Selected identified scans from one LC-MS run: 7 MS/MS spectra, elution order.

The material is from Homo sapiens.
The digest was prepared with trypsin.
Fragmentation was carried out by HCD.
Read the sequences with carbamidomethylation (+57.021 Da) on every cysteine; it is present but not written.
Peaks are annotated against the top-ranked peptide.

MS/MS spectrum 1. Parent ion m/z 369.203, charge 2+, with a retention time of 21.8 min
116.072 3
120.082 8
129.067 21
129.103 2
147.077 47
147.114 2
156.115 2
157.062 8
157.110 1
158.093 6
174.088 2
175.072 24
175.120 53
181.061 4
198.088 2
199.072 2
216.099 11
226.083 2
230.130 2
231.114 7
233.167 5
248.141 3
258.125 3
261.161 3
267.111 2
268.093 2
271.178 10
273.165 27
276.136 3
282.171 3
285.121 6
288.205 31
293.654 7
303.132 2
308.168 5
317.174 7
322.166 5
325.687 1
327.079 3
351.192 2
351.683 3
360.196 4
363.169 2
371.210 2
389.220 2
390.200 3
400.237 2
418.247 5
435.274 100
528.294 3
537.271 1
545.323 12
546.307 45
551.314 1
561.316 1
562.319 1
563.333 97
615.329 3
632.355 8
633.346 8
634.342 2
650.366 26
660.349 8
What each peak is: 120.08 (immonium F) | 147.08 (a2) | 157.06 (b2-H2O) | 157.11 (y1-H2O) | 158.09 (y1-NH3) | 175.07 (b2) | 175.12 (y1) | 198.09 (int(SQ-H2O)) | 216.10 (int(SQ)) | 233.17 (int(FL-CO)) | 248.14 (int(QF-CO)) | 261.16 (int(FL)) | 271.18 (y2-NH3) | 276.14 (int(QF)) | 282.17 (y4^2) | 285.12 (b3-H2O) | 288.21 (y2) | 303.13 (b3) | 317.17 (y5-NH3^2) | 325.69 (y5^2) | 360.20 (precursor-H2O^2) | 363.17 (int(SQF)) | 389.22 (int(QFL)) | 418.25 (y3-NH3) | 435.27 (y3) | 545.32 (y4-H2O) | 546.31 (y4-NH3) | 563.33 (y4) | 632.36 (y5-H2O) | 650.37 (y5)
Suggested sequence: SSQFLR (0.99)
Mods: none
Cleavages seen: 5 of 5
Order not shown by the fragments: none

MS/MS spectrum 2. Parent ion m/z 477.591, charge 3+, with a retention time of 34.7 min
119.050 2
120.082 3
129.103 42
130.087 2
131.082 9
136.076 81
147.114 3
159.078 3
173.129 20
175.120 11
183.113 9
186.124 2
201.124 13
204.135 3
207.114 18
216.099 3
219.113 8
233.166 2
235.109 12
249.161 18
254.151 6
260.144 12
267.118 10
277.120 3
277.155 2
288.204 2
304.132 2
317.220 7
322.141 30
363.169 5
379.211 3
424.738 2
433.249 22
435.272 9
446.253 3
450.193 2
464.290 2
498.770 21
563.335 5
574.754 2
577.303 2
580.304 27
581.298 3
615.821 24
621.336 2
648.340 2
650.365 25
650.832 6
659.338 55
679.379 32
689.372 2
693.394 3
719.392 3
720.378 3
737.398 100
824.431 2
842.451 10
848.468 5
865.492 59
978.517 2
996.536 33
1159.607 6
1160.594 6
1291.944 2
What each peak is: 120.08 (immonium F) | 131.08 (int(SA-CO)) | 136.08 (immonium Y) | 159.08 (int(SA)) | 173.13 (a2) | 175.12 (y1) | 183.11 (b2-H2O) | 201.12 (b2) | 207.11 (int(AY-CO)) | 216.10 (int(SQ)) | 235.11 (int(AY)) | 254.15 (b3-H2O) | 260.14 (int(MK)) | 288.20 (y2) | 304.13 (int(SAY-H2O)) | 322.14 (int(SAY)) | 363.17 (int(SQF)) | 424.74 (y7-NH3^2) | 433.25 (y7^2) | 435.27 (y3) | 498.77 (y8^2) | 563.34 (y4) | 580.30 (y9^2) | 615.82 (y10^2) | 650.37 (y5) | 659.34 (y11^2) | 719.39 (y6-H2O) | 720.38 (y6-NH3) | 737.40 (y6) | 848.47 (y7-NH3) | 865.49 (y7) | 978.52 (y8-H2O) | 996.54 (y8) | 1159.61 (y9)
Suggested sequence: ISAYMKSSQFLR (0.99)
Mods: none
Cleavages seen: 11 of 11
Order not shown by the fragments: none

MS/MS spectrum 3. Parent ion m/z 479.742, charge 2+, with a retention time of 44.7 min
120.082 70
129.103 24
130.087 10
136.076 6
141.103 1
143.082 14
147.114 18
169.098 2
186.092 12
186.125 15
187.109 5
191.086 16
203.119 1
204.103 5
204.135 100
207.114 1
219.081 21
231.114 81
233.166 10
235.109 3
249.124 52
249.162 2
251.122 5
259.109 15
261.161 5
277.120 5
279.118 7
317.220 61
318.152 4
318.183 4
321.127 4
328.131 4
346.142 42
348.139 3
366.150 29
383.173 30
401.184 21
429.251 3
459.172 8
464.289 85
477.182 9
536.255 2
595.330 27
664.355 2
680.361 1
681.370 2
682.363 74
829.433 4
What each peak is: 120.08 (immonium F) | 129.10 (y1-H2O) | 130.09 (y1-NH3) | 147.11 (y1) | 186.13 (y2-H2O) | 187.11 (y2-NH3) | 191.09 (int(SM-CO)) | 204.14 (y2) | 207.11 (int(FS-CO)) | 219.08 (int(SM)) | 233.17 (int(FL-CO)) | 235.11 (int(FS)) | 249.12 (a2) | 251.12 (int(MF-CO)) | 259.11 (b2-H2O) | 261.16 (int(FL)) | 277.12 (b2) | 279.12 (int(MF)) | 317.22 (y3) | 318.18 (int(FLG)) | 346.14 (b3-H2O) | 348.14 (int(FSM-H2O)) | 366.15 (int(FSM)) | 464.29 (y4) | 477.18 (b4-H2O) | 595.33 (y5) | 664.36 (y6-H2O) | 682.36 (y6) | 829.43 (y7)
Suggested sequence: Q[Deamidated]FSMFLGK (0.99)
Mods: deamidation on Q1
Cleavages seen: 7 of 7
Order not shown by the fragments: none

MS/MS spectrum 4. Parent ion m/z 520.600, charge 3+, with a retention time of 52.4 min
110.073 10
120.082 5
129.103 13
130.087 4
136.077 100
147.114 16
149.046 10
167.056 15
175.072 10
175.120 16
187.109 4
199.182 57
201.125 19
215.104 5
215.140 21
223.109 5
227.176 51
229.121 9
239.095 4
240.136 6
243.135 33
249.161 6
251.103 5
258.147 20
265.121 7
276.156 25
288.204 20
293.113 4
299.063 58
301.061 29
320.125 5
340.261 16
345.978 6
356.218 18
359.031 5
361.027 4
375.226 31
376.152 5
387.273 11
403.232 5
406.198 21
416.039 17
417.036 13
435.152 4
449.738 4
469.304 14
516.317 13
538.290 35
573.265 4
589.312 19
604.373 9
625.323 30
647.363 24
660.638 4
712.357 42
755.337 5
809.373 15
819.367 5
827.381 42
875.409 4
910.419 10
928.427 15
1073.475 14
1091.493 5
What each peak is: 129.10 (y1-H2O) | 130.09 (y1-NH3) | 136.08 (immonium Y) | 147.11 (y1) | 175.07 (int(SS)) | 199.18 (a2) | 201.13 (int(VE-CO)) | 215.14 (int(LE-CO)) | 223.11 (int(SY-CO)) | 227.18 (b2) | 229.12 (int(VE)) | 243.14 (int(LE)) | 251.10 (int(SY)) | 258.15 (y2-H2O) | 265.12 (int(YT)) | 276.16 (y2) | 293.11 (int(EY)) | 340.26 (b3) | 356.22 (int(LLE)) | 375.23 (y3) | 406.20 (int(LEY)) | 469.30 (b4) | 538.29 (y4) | 625.32 (y5) | 712.36 (y6) | 809.37 (y7-H2O) | 827.38 (y7) | 910.42 (y8-H2O) | 928.43 (y8) | 1073.48 (y9-H2O) | 1091.49 (y9)
Suggested sequence: LLLEYTDSSYVEK (0.90)
Mods: none
Cleavages seen: 11 of 12
Order not shown by the fragments: none

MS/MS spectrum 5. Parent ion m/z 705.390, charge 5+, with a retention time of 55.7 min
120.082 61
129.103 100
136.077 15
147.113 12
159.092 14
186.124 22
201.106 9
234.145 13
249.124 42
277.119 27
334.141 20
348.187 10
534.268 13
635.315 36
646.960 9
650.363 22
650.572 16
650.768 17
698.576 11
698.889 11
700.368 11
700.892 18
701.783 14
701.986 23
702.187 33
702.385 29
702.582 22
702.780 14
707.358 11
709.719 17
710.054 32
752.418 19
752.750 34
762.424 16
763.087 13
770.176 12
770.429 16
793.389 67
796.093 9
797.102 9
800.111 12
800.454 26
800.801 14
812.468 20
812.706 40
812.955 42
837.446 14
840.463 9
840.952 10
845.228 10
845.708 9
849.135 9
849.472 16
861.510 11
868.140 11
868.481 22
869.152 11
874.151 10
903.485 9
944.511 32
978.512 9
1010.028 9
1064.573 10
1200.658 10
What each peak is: 120.08 (immonium F) | 129.10 (y1-H2O) | 136.08 (immonium Y) | 147.11 (y1) | 159.09 (immonium W) | 234.15 (y2) | 249.12 (a2) | 277.12 (b2) | 334.14 (b3) | 348.19 (y3) | 534.27 (y4) | 635.32 (y5) | 698.89 (b12^2) | 701.78 (precursor-H2O^5) | 701.99 (precursor-NH3^5) | 702.19 (precursor-NH3^5 M+1) | 702.39 (precursor-NH3^5 M+2) | 702.58 (precursor-NH3^5 M+3) | 709.72 (y19^3) | 710.05 (y19^3 M+1) | 752.42 (y20^3) | 752.75 (y20^3 M+1) | 762.42 (b20^3) | 793.39 (y7) | 796.09 (y21^3) | 800.11 (b21^3) | 840.95 (b15-H2O^2) | 849.14 (b22^3) | 849.47 (b22^3 M+1) | 868.14 (b23^3) | 868.48 (b23^3 M+1) | 978.51 (y9)
Suggested sequence: FEGLKKISAYMKSSQFLRGLLFGKSATWNSK (0.99)
Mods: none
Cleavages seen: 15 of 30
Order not shown by the fragments: F1-E2, L4-Y10, S13-L20, S25-A26

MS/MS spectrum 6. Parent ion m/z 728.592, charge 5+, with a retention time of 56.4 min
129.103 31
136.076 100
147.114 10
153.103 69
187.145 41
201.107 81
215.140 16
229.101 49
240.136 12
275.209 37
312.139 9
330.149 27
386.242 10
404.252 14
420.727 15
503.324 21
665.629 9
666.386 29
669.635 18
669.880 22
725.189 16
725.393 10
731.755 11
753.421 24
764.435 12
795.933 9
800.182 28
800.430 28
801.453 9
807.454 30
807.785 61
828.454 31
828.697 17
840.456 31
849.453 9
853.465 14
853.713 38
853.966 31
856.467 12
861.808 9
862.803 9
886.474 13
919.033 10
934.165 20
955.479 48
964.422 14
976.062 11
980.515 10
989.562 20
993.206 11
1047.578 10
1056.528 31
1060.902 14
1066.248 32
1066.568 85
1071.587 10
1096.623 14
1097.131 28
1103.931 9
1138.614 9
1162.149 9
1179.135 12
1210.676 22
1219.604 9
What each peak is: 129.10 (y1-H2O) | 136.08 (immonium Y) | 147.11 (y1) | 187.15 (int(TL-CO)) | 201.11 (a2) | 215.14 (int(TL)) | 229.10 (b2) | 275.21 (y2) | 312.14 (b3-H2O) | 330.15 (b3) | 386.24 (y3-H2O) | 404.25 (y3) | 420.73 (y7^2) | 503.32 (y4) | 666.39 (y5) | 725.19 (precursor-NH3^5) | 725.39 (precursor-NH3^5 M+1) | 753.42 (y6) | 764.44 (b20^3) | 807.45 (b21^3) | 807.79 (b21^3 M+1) | 840.46 (y7) | 861.81 (b22^3) | 955.48 (y8) | 964.42 (b8) | 1056.53 (y9) | 1066.25 (y27^3) | 1103.93 (y28^3) | 1210.68 (b21^2) | 1219.60 (y10)
Suggested sequence: PMTLGYWDIRGLAHAIRLLLEYTDSSYVEKK (0.99)
Mods: none
Cleavages seen: 15 of 30
Order not shown by the fragments: P1-M2, G5-D8, I9-L20

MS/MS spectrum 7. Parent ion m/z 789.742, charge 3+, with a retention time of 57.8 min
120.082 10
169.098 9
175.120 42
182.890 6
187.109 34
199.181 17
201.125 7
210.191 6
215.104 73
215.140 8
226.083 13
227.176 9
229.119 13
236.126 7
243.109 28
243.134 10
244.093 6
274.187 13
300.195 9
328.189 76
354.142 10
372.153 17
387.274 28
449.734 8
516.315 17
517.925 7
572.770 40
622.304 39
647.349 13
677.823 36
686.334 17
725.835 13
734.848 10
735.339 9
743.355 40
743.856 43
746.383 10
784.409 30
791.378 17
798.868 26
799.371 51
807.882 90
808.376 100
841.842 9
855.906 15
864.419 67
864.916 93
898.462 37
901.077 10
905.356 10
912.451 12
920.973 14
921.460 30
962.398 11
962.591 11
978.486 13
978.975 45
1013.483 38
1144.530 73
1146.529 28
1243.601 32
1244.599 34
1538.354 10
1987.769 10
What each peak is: 175.12 (y1) | 187.11 (int(VD-CO)) | 199.18 (int(IL-CO)) | 201.13 (int(DI-CO)) | 215.10 (int(VD)) | 215.14 (int(LE-CO)) | 226.08 (int(EN-H2O)) | 227.18 (int(IL)) | 229.12 (int(DI)) | 243.11 (int(NQ)) | 243.13 (int(LE)) | 244.09 (int(EN)) | 274.19 (y2) | 328.19 (int(VDI)) | 354.14 (int(ENQ-H2O)) | 372.15 (int(ENQ)) | 387.27 (y3) | 449.73 (y7^2) | 516.32 (y4) | 572.77 (y9^2) | 622.30 (y10^2) | 677.82 (y11-NH3^2) | 686.33 (y11^2) | 734.85 (y12-NH3^2) | 743.36 (y12^2) | 743.86 (y12^2 M+1) | 798.87 (y13-H2O^2) | 799.37 (y13-NH3^2) | 807.88 (y13^2) | 855.91 (y14-NH3^2) | 864.42 (y14^2) | 864.92 (y14^2 M+1) | 898.46 (y7) | 912.45 (y15-NH3^2) | 1013.48 (y8) | 1144.53 (y9) | 1243.60 (y10) | 1244.60 (y10 M+1)
Suggested sequence: [Carbamyl]-IRVDILENQVMDNHMELVR (0.99)
Mods: carbamylation on the N-terminus
Cleavages seen: 12 of 18
Order not shown by the fragments: I1-I5, N13-M15